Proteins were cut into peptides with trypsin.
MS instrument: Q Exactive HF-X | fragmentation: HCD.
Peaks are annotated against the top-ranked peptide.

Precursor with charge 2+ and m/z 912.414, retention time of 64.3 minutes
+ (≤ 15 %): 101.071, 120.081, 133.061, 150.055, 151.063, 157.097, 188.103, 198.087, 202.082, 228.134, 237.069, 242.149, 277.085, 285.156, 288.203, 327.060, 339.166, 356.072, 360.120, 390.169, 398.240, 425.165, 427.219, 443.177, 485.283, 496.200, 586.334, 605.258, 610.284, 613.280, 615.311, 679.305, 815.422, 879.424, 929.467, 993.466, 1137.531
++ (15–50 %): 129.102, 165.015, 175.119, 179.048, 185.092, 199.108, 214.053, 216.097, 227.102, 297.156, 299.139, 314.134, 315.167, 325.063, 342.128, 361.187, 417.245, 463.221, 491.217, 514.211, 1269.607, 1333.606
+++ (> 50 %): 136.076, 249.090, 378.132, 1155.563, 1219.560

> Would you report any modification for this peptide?
Yes, it carries oxidation on M2 and oxidation on M11.

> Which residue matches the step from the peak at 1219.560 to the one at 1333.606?
The two peaks differ by 114.046; this matches asparagine (N), residue mass 114.043.

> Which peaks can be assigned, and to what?
175.119 y_1, 288.203 y_2, 417.245 y_3, 679.305 y_5, 879.424 y_7, 993.466 y_8, 1219.560 y_10, 610.284 y_10^2, 1333.606 y_11, 249.090 b_2, 378.132 b_3, 491.217 b_4, 605.258 b_5, 615.311 y_5-64, 815.422 y_7-64, 929.467 y_8-64, 1155.563 y_10-64, 1269.607 y_11-64, 185.092 b_2-64, 314.134 b_3-64, 360.120 b_3-18, 427.219 b_4-64, 463.221 a_4, 297.156 int. NSI-18, 315.167 int. NSI, 390.169 int. M(ox)EI

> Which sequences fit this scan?
TM(ox)EINPENSIM(ox)DELR
Posterior probability: 0.99
Also possible: none in contention

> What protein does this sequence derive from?
Heat shock protein 90-2 (HSP90-2, P55737), residues 604 to 618; it is shared, with other genes numbering 11.

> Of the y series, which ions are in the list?
y1, y2, y3, y5, y7, y8, y10 and y11.